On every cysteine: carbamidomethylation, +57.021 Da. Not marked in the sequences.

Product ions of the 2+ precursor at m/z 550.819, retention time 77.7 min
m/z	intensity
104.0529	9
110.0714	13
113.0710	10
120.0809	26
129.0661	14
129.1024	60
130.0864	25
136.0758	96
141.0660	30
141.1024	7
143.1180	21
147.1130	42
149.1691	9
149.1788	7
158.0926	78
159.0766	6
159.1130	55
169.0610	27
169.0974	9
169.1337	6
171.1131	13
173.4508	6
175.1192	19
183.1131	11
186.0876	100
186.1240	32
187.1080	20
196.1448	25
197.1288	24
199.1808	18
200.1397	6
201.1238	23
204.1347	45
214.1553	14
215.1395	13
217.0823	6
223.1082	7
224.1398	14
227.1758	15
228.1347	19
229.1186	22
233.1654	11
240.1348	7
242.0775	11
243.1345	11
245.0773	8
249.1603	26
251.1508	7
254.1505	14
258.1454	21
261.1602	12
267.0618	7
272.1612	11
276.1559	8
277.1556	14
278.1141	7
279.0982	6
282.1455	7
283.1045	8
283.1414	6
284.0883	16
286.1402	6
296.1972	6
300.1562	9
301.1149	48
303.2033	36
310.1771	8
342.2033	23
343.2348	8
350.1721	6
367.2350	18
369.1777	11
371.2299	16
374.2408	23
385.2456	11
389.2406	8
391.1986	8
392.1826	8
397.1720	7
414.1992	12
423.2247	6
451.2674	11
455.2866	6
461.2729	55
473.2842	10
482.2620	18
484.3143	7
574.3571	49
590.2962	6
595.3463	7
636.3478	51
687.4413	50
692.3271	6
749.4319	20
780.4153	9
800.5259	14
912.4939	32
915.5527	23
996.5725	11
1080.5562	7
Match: NADILISAVGK
Posterior probability: 99%
Could also be: none
Modifications: none | Elemental formula: C48H85N13O16 | Monoisotopic mass: 1099.6237 Da | Matched intensity: 48% | Bond coverage: 9 of 10 | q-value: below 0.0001 | Species: Fusobacterium nucleatum | Measured neutral mass: 1099.623 Da | Stretches of unproven order: N1-A2
Fragment assignments: 129.1024 -> y1-H2O; 130.0864 -> y1-NH3; 147.1130 -> y1; 158.0926 -> a2; 169.0610 -> b2-NH3; 186.0876 -> b2; 186.1240 -> y2-H2O; 187.1080 -> y2-NH3; 204.1347 -> y2; 228.1347 -> internal-AVG; 240.1348 -> internal-SAV-H2O; 254.1505 -> internal-ISA-H2O; 258.1454 -> internal-SAV; 272.1612 -> internal-ISA; 283.1045 -> b3-H2O; 284.0883 -> b3-NH3; 300.1562 -> internal-ADI; 301.1149 -> b3; 303.2033 -> y3; 342.2033 -> internal-DIL; 371.2299 -> internal-ISAV; 374.2408 -> y4; 385.2456 -> internal-LISA; 397.1720 -> b4-NH3; 414.1992 -> b4; 455.2866 -> internal-DILI; 461.2729 -> y5; 574.3571 -> y6; 687.4413 -> y7; 800.5259 -> y8; 915.5527 -> y9

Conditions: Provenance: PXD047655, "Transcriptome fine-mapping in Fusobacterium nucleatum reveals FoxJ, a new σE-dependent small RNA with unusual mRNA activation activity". Species sampled: Fusobacterium nucleatum subsp. nucleatum ATCC 23726. Conditions of this sample: strain: ATCC 23726; material: cells; genome: NZ_CP028109.1. Proteins were cut into peptides with trypsin. Fragment spectra were generated by HCD and measured on Orbitrap Fusion.